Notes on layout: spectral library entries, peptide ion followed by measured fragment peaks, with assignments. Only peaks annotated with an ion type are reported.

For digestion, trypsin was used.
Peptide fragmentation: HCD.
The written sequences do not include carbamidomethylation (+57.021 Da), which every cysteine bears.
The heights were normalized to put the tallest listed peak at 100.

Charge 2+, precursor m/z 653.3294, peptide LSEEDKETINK
[129.102, 100] "y(1)-H2O+"
[130.086, 12] "y(1)-NH3+"
[147.113, 33] "y(1)+"
[173.129, 20] "a(2)+"
[183.112, 11] "b(2)-H2O+"
[189.087, 4] "internal-SE-CO"
[201.124, 24] "b(2)+"
[217.082, 14] "internal-SE"
[244.129, 15] "y(2)-NH3+"
[261.156, 40] "y(2)+"
[312.154, 12] "b(3)-H2O+"
[374.240, 4] "y(3)+"
[475.286, 15] "y(4)+"
[544.266, 19] "y(9)-H2O++"
[553.271, 17] "y(9)++"
[587.782, 5] "y(10)-H2O++"
[596.787, 70] "y(10)++"
[604.332, 14] "y(5)+"
[644.321, 31] "precursor-H2O++"
[732.428, 15] "y(6)+"
[813.365, 9] "b(7)-H2O+"
[831.370, 10] "b(7)+"
[847.451, 21] "y(7)+"
[914.406, 13] "b(8)-H2O+"
[932.415, 18] "b(8)+"
[976.491, 22] "y(8)+"
[1027.504, 5] "b(9)-H2O+"
[1045.495, 12] "b(9)+"
[1087.533, 4] "y(9)-H2O+"
[1105.537, 28] "y(9)+"
[1159.552, 5] "b(10)+"
[1192.569, 19] "y(10)+"
Certainty: confident, 99%

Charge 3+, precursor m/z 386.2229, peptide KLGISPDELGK
[129.102, 100] "y(1)-H2O+"
[130.086, 22] "y(1)-NH3+"
[147.113, 30] "y(1)+"
[186.124, 5] "y(2)-H2O+"
[187.107, 4] "y(2)-NH3+"
[204.135, 8] "y(2)+"
[242.186, 7] "b(2)+"
[329.673, 15] "y(6)++"
[412.296, 9] "b(4)+"
[446.260, 5] "y(4)+"
[499.322, 6] "b(5)+"
[561.287, 10] "y(5)+"
[658.334, 12] "y(6)+"
Certainty: confident, 99%

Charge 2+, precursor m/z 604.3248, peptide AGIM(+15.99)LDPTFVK
[120.081, 52] "immonium F"
[129.102, 100] "y(1)-H2O+"
[130.086, 16] "y(1)-NH3+"
[147.113, 32] "y(1)+"
[242.150, 36] "b(3)+"
[246.181, 11] "y(2)+"
[318.146, 12] "internal-GIM(+15.99)"
[376.154, 8] "internal-M(+15.99)LD"
[389.185, 22] "b(4)+"
[393.250, 10] "y(3)+"
[451.754, 21] "y(8)-CH4SO++"
[483.751, 17] "y(8)++"
[572.328, 14] "precursor-CH4SO++"
[591.351, 97] "y(5)+"
[706.376, 37] "y(6)+"
[819.461, 47] "y(7)+"
[902.501, 22] "y(8)-CH4SO+"
[966.498, 43] "y(8)+"
Certainty: confident, 99%